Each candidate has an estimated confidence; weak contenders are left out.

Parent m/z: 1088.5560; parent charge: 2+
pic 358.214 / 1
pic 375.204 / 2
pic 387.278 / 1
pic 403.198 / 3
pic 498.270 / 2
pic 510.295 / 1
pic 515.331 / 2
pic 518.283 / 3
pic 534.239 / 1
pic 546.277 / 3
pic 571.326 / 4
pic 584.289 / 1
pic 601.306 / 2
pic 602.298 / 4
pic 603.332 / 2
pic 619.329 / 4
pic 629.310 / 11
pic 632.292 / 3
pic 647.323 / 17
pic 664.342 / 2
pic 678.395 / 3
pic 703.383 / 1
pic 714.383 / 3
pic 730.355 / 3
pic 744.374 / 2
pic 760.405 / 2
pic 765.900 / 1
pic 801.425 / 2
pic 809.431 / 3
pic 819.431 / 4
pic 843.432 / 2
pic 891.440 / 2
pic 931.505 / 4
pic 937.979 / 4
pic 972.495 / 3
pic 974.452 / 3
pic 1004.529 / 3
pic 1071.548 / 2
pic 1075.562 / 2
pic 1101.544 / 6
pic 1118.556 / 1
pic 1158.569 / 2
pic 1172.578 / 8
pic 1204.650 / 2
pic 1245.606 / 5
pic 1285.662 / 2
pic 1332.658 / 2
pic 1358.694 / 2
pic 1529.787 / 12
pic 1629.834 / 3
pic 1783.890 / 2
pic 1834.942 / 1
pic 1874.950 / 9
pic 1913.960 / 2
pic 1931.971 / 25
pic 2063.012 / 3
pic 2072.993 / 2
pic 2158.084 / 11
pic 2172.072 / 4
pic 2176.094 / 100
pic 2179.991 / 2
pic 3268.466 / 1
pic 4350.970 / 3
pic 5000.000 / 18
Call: LMGPFTPFLAEYMYQVLR (prob. 0.99)
Molecular formula: C104H154N22O25S2; Calculated mass: 2175.0897 Da; Matched intensity: 67%; Cleavages seen: 13 of 17; Stretches of unproven order: P4-F5, Q15-R18
Marked peaks: 515.331 = y4, 678.395 = y5 +Y, 809.431 = y6 +M, 972.495 = y7 +Y, 1101.544 = y8 +E, 1172.578 = y9 +A, 1285.662 = y10 +L, 1529.787 = y12 +PF, 1874.950 = y15 +PFT, 937.979 = y15^2+, 1931.971 = y16 +G, 2063.012 = y17 +M, 546.277 = b5, 647.323 = b6 +T, 744.374 = b7 +P, 891.440 = b8 +F, 1004.529 = b9 +L, 1075.562 = b10 +A, 1913.960 = y16-18, 629.310 = b6-18, 518.283 = a5, 619.329 = a6, 2176.094 = prec, 358.214 = PFL internal, 403.198 = GPFT internal, 703.383 = PFTPFL internal
Another precursor seems to contribute: VIDC[+57.0215]LIEIDWSEVDELVK, charge 2, m/z 1088.04; its peaks: 601.306 = b5, 603.332 = y5, 714.383 = b6, 843.432 = b7

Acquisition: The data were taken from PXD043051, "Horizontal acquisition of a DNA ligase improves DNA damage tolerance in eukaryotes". Sample organism: Adineta vaga. The proteins were cleaved with trypsin. Instrument | timsTOF Pro.